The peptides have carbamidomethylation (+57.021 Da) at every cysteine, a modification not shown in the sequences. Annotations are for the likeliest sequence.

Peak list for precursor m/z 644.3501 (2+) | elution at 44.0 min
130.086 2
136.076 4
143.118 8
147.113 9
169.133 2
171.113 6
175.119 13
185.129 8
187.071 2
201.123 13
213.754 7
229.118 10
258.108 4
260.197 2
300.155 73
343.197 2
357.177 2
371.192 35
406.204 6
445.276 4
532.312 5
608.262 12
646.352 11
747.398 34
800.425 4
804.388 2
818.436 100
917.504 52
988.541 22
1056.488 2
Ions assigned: 130.086 is y1-NH3; 143.118 is internal AV-CO; 147.113 is y1; 171.113 is internal AV; 185.129 is internal LA; 187.071 is b2; 201.123 is internal DL-CO; 229.118 is internal DL; 260.197 is y2; 300.155 is b3; 343.197 is a4; 371.192 is b4; 445.276 is y4; 532.312 is y5; 646.352 is y6; 747.398 is y7; 800.425 is y8-H2O; 818.436 is y8; 917.504 is y9; 988.541 is y10
Likeliest peptide: ADLAVATNSGQIK (confidence 99%)
Modifications: none; Calculated mass: 1286.6830 Da; Precursor mass error: +2.0 ppm; Matched intensity: 88%; Bond coverage: 10 of 12; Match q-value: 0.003; Precursor neutral mass: 1286.686 Da; Order not fixed by the main ion series: A1-D2, G10-Q11

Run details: Proteins were cut into peptides with trypsin. Which instrument? Q Exactive.